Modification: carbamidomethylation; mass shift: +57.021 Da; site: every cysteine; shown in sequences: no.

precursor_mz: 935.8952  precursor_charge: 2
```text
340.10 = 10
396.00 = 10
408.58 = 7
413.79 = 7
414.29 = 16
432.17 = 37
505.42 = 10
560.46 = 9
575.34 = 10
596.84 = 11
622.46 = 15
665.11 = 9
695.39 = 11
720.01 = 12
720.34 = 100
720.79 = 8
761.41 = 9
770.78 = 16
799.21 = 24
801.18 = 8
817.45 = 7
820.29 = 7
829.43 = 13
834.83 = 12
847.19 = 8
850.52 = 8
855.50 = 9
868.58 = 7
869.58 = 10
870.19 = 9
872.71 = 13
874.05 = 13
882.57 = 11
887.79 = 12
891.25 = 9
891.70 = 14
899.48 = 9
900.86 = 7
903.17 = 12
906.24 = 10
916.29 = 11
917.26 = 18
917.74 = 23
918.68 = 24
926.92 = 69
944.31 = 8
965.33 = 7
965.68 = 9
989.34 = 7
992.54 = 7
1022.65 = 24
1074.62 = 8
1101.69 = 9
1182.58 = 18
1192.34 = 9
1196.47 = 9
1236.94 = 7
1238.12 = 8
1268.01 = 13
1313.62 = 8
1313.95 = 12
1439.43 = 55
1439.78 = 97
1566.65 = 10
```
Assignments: 505.42 [y5+], 868.58 [y8+], 965.68 [y9+], 1022.65 [y10+], 1182.58 [y11+], 1439.78 [y13+], 720.34 [y13++], 770.78 [y14++], 834.83 [y16++], 432.17 [b5+], 906.24 [b9+], 1566.65 [b15+], 850.52 [y8-H2O+], 869.58 [y17-H2O++], 414.29 [b5-H2O+], 926.92 [parent-H2O++]
ID: DSAGTPCCGPTFDSLASK
Confidence: 99%
PTMs: only the fixed ones
Molecular formula: C76H119N21O30S2
Monoisotopic mass: 1869.7873 Da
Error: -6.1 ppm

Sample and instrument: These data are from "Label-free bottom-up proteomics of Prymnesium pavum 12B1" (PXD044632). This one is from Prymnesium parvum. The sample: strain: 12B1; material: lyophilized cell pellet; extract: tryptic peptides (urea/SDS lysate). Digested with trypsin. MS2 spectra: CID, acquired on Orbitrap Fusion. Expect fragment mass errors of up to 0.5 m/z.